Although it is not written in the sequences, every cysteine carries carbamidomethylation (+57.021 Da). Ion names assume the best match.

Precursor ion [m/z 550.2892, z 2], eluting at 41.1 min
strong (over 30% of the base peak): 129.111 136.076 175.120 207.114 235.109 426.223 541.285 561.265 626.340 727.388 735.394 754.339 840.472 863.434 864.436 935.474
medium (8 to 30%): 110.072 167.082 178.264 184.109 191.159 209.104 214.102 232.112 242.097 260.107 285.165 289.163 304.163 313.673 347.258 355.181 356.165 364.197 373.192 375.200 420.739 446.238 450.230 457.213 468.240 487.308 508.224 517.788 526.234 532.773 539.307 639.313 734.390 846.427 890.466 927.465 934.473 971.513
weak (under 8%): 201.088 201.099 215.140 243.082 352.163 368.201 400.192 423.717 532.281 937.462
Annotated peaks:
y(1) +R 175.12
y(2) +N 289.16
y(3) +H 426.22
y(4) +L 539.31
y(5) +S 626.34
y(5)^2+ 313.67
y(6) +T 727.39
y(6)^2+ 364.20
y(7) +L 840.47
y(7)^2+ 420.74
y(8) +M 971.51
b(2) +QM 260.11
b(3) +L 373.19
b(2)-18 242.10
b(2)-17 243.08
b(3)-18 355.18
b(3)-17 356.17
b(4)-17 457.21
a(2) 232.11
precursor-18^2+ 541.29
int LT 215.14
Imm-H 110.07
ID: QMLTSLHNR
Estimated probability: 99%
Mods: none
Elemental formula: C45H78N16O14S
Cleavages seen: 8 of 8
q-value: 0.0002
Residues the ladder does not order: none

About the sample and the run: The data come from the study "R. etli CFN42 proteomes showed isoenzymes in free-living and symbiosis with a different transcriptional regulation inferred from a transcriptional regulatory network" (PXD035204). Source organism: Rhizobium etli CFN 42. The sample: strain: CFN42; material: bacteroids from root nodules; setting: symbiosis with Phaseolus vulgaris; time: 18 days post-inoculation. Enzyme: trypsin. Mass spectrometer: LTQ. Fragmentation method: HCD.